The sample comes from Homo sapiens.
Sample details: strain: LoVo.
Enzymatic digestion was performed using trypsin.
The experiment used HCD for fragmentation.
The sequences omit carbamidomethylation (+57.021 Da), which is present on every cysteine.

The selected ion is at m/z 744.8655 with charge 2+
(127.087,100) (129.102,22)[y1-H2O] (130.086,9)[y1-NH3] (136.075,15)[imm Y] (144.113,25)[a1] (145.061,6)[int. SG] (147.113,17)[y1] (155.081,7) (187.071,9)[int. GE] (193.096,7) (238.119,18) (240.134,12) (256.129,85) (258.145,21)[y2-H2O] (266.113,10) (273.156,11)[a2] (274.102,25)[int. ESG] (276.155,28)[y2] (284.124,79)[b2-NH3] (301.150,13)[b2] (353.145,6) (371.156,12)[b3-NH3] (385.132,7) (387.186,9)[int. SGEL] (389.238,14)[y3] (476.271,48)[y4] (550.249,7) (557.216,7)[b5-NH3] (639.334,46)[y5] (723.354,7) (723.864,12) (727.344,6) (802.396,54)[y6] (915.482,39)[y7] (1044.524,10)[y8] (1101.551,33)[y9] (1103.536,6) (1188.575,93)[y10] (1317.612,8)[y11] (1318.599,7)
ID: (carb)-KESGELYYSIEK
How sure: 99%
Calculated mass: 1487.7144 Da | Share of listed intensity explained: 69% | From protein: TP53-binding protein 1 (TP53BP1, Q12888) | Organism: Homo sapiens | Neutral mass: 1487.716 Da | Residues the ladder does not order: none